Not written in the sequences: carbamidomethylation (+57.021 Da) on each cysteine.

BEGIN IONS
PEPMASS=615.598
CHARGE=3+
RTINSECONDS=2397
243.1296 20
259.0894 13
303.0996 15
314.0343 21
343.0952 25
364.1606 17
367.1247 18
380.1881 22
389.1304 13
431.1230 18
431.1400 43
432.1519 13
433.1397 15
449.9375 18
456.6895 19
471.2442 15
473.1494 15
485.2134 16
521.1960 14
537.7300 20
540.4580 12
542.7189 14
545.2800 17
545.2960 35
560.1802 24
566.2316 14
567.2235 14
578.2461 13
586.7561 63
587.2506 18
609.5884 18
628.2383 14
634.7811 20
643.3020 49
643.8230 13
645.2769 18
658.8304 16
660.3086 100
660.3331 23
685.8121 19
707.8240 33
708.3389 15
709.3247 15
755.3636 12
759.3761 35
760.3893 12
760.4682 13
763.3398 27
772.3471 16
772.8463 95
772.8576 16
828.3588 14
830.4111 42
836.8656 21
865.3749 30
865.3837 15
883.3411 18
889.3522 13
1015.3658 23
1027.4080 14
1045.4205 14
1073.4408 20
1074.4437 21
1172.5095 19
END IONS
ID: DGEEEIVY[+79.9663]AVDFNHK
Certainty: high
Mods: phosphorylation on Y8
Formula: C78H114N19O31P
Backbone bonds with an ion: 10 of 14
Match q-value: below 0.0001
Precursor neutral mass: 1843.772 Da
Order taken from the database: F12-K15
Explained peaks: 259.0894 = internal EE; 380.1881 = y6^2; 431.1400 = b4; 471.2442 = internal EEIV; 545.2800 = y4; 560.1802 = b5; 578.2461 = y9-17^2; 586.7561 = y9^2; 609.5884 = precursor-18^3; 634.7811 = y10-17^2; 643.3020 = y10^2; 660.3086 = y5; 707.8240 = y11^2; 759.3761 = y6; 763.3398 = y12-18^2; 828.3588 = y13-17^2; 830.4111 = y7; 836.8656 = y13^2; 865.3749 = y14^2; 1015.3658 = b8; 1073.4408 = y8; 1074.4437 = y8+i; 1172.5095 = y9

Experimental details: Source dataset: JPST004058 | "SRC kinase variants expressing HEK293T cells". The sample material stems from Homo sapiens. Recorded for this sample: strain: HEK293T; material: cell lysate; extract: TiO2 phosphopeptide enrichment. Digestion was done with trypsin.